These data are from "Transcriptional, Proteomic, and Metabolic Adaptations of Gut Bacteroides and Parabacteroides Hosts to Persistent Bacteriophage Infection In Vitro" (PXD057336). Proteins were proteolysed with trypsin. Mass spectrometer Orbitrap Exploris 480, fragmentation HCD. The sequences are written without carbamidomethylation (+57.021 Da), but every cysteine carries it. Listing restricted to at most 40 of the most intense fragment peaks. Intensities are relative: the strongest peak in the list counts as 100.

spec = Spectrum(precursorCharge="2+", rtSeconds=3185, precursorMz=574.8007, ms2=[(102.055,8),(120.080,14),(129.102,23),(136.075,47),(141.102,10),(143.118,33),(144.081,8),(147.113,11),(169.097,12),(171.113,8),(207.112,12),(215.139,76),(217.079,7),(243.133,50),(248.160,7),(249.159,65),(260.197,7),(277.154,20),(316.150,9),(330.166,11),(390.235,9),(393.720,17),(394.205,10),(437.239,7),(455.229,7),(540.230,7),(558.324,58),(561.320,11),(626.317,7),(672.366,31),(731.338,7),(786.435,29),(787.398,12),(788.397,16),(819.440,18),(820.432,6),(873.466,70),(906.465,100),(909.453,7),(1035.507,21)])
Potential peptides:
1. LESFNPAGSVK: 0.90
2. IESFNPAGSVK: 0.10
The I/L forms fit the peaks equally well.
Molecular formula: C51H81N13O17 | Calculated monoisotopic mass: 1147.5873 Da | Error: -0.4 ppm | Share of listed intensity explained: 51% | Backbone bonds with an ion: 7 of 10 | Precursor neutral mass: 1147.587 Da | Residues whose order the peaks leave open: P6-A7, G8-V10
Labelled peaks, taking the likeliest candidate: {"y9": 906.465, "a2": 215.139, "y6": 558.324, "b2": 243.133, "y7": 672.366, "y1-H2O": 129.102, "y10": 1035.507, "y8": 819.440, "imm(F)": 120.080, "internal PA": 169.097, "y1": 147.113, "b3": 330.166, "internal PA-CO": 141.102, "y4": 390.235, "imm(E)": 102.055}